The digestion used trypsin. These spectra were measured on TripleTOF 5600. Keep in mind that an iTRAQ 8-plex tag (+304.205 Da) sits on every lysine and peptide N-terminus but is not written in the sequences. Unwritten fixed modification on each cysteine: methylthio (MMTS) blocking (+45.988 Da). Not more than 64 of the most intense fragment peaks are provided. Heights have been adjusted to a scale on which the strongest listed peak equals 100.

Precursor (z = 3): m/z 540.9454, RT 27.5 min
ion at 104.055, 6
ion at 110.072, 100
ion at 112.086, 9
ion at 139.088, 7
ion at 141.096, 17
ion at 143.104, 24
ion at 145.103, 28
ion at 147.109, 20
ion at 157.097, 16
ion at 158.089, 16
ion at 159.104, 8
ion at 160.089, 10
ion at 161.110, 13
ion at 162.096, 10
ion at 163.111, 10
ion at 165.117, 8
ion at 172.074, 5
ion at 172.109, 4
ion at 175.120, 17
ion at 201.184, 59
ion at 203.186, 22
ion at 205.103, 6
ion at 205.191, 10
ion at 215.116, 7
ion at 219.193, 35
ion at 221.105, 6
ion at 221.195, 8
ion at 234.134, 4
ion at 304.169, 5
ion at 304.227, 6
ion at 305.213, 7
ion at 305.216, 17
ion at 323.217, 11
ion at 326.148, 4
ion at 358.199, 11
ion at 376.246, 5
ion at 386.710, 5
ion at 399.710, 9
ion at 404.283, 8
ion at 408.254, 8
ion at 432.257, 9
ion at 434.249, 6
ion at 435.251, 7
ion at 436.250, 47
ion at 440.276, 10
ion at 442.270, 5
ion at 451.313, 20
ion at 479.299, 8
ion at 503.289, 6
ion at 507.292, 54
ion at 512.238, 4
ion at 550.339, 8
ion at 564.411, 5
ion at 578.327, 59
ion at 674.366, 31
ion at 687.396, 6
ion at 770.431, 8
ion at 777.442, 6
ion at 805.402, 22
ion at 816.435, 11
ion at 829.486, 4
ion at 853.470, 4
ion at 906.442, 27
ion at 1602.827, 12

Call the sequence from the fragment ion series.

A precursor at m/z 540.9454 with charge 3+ means a neutral mass of 1619.814 Da.

Take water plus a proton (19.018) as the start and read the y series from the C-terminus:
y1 175.120: +156.102 = R
y(n) 432.257: +257.137 = a gap consistent with R + T
y(n) 503.289: +71.032 = A
y(n) 674.366: +171.077 = a gap consistent with G + N
y(n) 805.402: +131.036 = M
y(n) 906.442: +101.040 = T
MH+ minus the last y ion: 714.38 = a gap that this step does not resolve

From the N-terminus, the b series, with one proton (1.007) as its origin:
b1 436.250: +435.243 = M with the terminal +304.21
b2 507.292: +71.042 = A
b3 578.327: +71.035 = A
b5 816.435: +238.108 = a gap consistent with H + T

From b 578.327, y 906.442 and the neutral mass: 137.06 = H

Combined: MAAHTM(171.077 Da)A(257.137 Da)R. These steps give only the mass of each gap.

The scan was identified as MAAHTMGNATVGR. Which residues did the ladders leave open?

Gap 171.077 -> GN (171.064)
Gap 257.137 -> TVG (257.138)
Whole peptide: calculated 1619.818 Da, measured 1619.814.

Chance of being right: 99%
Identified fragments:
175.120: y1
432.257: y4
503.289: y5
674.366: y7
805.402: y8
906.442: y9
436.250: b1
507.292: b2
578.327: b3
358.199: b4++
816.435: b5
215.116: y2-NH3
399.710: b5-H2O++
408.254: a1
479.299: a2
550.339: a3
157.097: int VG
104.055: immonium M
110.072: immonium H
112.086: immonium R-NH3
305.213: whole tag